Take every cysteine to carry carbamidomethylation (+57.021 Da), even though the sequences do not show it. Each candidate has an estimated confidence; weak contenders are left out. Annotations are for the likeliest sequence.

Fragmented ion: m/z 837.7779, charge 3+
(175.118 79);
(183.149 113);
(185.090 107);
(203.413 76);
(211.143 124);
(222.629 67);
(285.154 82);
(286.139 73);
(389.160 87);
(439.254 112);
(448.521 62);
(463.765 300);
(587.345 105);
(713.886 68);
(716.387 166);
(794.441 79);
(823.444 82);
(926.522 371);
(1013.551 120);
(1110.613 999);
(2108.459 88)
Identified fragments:
* 1110.613 = y10
* 926.522 = y8
* 463.765 = y8^2
* 716.387 = y6
* 211.143 = internal-PL
* 1013.551 = y9
* 183.149 = internal-PL-28
* 439.254 = internal-PLLD
* 185.090 = internal-PS
* 587.345 = y5
* 285.154 = b3
* 175.118 = y1
* 794.441 = b8
* 286.139 = internal-DAV
Leading candidate: GVQPLLDAVVDYMPSPLEVEAIR (0.90)
Mods: none | Molecular formula: C113H183N27O35S | Calculated monoisotopic mass: 2510.3091 Da | Error: +1.1 ppm | Intensity explained: 84% | Bonds covered: 8 of 22 | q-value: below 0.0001 | From protein: Elongation factor G, mitochondrial (PHATRDRAFT_11189, B7FVU7) | Observed mass: 2510.312 Da

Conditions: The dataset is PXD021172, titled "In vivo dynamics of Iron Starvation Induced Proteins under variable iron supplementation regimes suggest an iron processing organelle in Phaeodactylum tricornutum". Origin (species): Phaeodactylum tricornutum. Sample conditions: material: cells. Digestion protease: trypsin. These spectra were measured on Q Exactive Plus.